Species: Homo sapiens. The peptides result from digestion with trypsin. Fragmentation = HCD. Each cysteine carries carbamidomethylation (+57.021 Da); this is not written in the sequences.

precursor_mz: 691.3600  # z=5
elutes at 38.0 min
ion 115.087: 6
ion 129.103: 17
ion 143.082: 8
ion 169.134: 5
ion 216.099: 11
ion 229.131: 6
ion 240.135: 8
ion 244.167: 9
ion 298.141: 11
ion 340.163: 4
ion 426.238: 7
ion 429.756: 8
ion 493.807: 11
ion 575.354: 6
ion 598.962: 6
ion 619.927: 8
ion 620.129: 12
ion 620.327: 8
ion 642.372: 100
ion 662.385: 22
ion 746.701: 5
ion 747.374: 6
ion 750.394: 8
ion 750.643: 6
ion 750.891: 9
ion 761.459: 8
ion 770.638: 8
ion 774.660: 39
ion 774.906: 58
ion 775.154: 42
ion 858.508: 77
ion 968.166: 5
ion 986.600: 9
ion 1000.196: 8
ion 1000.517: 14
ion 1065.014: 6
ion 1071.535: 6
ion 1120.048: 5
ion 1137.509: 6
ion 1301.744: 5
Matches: {"AASQPPNSSEAGRKPWERSNSVEKPVSSILSR at M+1": "very weak, 35%", "AASQPPN[Deamidated]SSEAGRKPWERSNSVEKPVSSILSR": "very weak, 25%", "AASQPPNSSEAGRKPWERSN[Deamidated]SVEKPVSSILSR": "very weak, 25%", "something unlisted": "very weak, 15%"}
Protein: Ena/VASP-like protein (EVL, Q9UI08) | Precursor neutral mass: 3451.764 Da (M+1 peak)
Peak labels for the leading candidate:
ion 115.087: 6 = a2
ion 129.103: 17 = n/a
ion 143.082: 8 = b2
ion 169.134: 5 = n/a
ion 216.099: 11 = int(SQ)
ion 229.131: 6 = n/a
ion 240.135: 8 = n/a
ion 244.167: 9 = n/a
ion 298.141: 11 = n/a
ion 340.163: 4 = b4-H2O
ion 426.238: 7 = n/a
ion 429.756: 8 = y8²⁺
ion 493.807: 11 = y9²⁺
ion 575.354: 6 = y5
ion 598.962: 6 = n/a
ion 619.927: 8 = n/a
ion 620.129: 12 = n/a
ion 620.327: 8 = n/a
ion 642.372: 100 = y12-H2O²⁺
ion 662.385: 22 = y6
ion 746.701: 5 = b21³⁺
ion 747.374: 6 = n/a
ion 750.394: 8 = n/a
ion 750.643: 6 = n/a
ion 750.891: 9 = n/a
ion 761.459: 8 = y7
ion 770.638: 8 = n/a
ion 774.660: 39 = n/a
ion 774.906: 58 = n/a
ion 775.154: 42 = n/a
ion 858.508: 77 = y8
ion 968.166: 5 = n/a
ion 986.600: 9 = y9
ion 1000.196: 8 = n/a
ion 1000.517: 14 = n/a
ion 1065.014: 6 = n/a
ion 1071.535: 6 = n/a
ion 1120.048: 5 = n/a
ion 1137.509: 6 = n/a
ion 1301.744: 5 = y12